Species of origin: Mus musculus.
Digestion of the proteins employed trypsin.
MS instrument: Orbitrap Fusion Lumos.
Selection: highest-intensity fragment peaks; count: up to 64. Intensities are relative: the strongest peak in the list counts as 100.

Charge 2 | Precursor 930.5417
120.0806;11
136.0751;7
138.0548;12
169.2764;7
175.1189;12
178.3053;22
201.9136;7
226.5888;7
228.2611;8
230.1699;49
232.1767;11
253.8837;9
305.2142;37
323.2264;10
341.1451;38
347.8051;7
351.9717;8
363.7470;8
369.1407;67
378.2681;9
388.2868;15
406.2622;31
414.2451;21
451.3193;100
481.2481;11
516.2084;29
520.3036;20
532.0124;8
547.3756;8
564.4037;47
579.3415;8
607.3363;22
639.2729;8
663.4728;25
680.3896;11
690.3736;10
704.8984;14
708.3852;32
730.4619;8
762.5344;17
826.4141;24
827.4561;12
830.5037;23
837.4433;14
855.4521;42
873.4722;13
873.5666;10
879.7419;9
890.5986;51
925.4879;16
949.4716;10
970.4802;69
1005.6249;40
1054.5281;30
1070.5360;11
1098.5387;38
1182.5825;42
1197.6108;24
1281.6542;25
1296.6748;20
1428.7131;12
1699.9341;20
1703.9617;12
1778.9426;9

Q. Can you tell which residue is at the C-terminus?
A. Lysine [K].

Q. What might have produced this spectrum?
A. (tmtpro)-TNSTFN(deam)QVVLK(tmtpro)
How sure: almost certain, 99%

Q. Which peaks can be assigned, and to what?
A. imm(F) 120.0806; whole tag 305.2142; a1 378.2681; b1 406.2622; y1 451.3193; b2 520.3036; y2-NH3 547.3756; y2 564.4037; a3 579.3415; b3 607.3363; y3 663.4728; a4 680.3896; b4-H2O 690.3736; b4 708.3852; y4 762.5344; a5 827.4561; b5-H2O 837.4433; b5 855.4521; y5-NH3 873.5666; y5 890.5986; b6 970.4802; y6 1005.6249; a7 1070.5360; b7 1098.5387; b8 1197.6108; b9 1296.6748

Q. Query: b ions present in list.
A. b1, b2, b3, b4, b5, b6, b7, b8 and b9.

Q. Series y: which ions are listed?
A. y1, y2, y3, y4, y5 and y6.

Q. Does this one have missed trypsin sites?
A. No missed cleavages.